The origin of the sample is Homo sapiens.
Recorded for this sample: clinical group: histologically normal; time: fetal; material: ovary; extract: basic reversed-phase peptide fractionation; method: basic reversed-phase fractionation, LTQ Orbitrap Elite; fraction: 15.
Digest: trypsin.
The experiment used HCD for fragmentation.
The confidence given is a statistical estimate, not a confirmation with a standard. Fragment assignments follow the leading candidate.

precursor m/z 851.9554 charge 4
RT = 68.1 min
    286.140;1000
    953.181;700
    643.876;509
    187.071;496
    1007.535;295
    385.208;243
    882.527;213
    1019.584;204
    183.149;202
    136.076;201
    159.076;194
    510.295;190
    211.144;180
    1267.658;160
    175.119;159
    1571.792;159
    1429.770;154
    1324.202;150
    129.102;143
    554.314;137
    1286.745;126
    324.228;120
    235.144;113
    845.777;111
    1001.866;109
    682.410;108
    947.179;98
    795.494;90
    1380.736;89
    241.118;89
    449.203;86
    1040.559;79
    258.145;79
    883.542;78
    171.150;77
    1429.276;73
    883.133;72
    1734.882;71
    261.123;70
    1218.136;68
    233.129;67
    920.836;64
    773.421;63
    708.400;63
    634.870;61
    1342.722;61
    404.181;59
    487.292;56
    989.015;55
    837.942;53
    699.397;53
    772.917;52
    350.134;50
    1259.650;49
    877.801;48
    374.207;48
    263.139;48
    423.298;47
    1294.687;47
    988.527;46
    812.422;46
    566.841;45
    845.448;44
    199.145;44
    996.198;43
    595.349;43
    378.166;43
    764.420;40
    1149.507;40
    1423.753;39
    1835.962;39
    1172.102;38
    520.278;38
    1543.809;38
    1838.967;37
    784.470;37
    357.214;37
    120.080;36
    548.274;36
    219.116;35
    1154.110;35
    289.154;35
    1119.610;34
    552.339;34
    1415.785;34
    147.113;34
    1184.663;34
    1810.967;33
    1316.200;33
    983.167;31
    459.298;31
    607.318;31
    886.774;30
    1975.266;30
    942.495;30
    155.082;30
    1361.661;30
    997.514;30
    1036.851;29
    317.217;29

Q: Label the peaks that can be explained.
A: b3+ (286.140) | y24+++ (953.181) | y11++ (643.876) | b2+ (187.071) | y25+++ (1007.535) | b4+ (385.208) | y7+ (882.527) | y8+ (1019.584) | int(PI-CO) (183.149) | immonium Y (136.076) | a2+ (159.076) | y8++ (510.295) | int(PI) (211.144) | y21++ (1267.658) | y1+ (175.119) | y24++ 13C (1429.770) | y22++ (1324.202) | y4+ (554.314) | y11+ (1286.745) | int(PIL) (324.228) | int(VY-CO) (235.144) | y21+++ 13C (845.777) | y5+ (682.410) | y6+ (795.494) | y23++ (1380.736) | y26+++ (1040.559) | a3+ (258.145) | int(VV-CO) (171.150) | y24++ (1429.276) | y22+++ (883.133) | int(YP) (261.123) | int(YP-CO) (233.129) | y23+++ (920.836) | y13++ 13C (773.421) | y12++ (708.400) | y11-H2O++ (634.870) | int(YPIL) (487.292) | y12-H2O++ (699.397) | y13++ (772.917) | int(YPI) (374.207) | int(VY) (263.139) | int(PILV) (423.298) | y20+++ (812.422) | y9++ (566.841) | y21+++ (845.448) | int(VV) (199.145) | y10++ (595.349) | int(EFT) (378.166) | a5+ (520.278) | a4+ (357.214) | immonium F (120.080) | b5+ (548.274) | int(PILVE) (552.339) | y12+ (1415.785) | y16-H2O++ (942.495) | int(PG) (155.082)

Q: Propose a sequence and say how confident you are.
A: DAVVYPILVEFTREVEEEPGIHSLKHNKR [very high, 99%]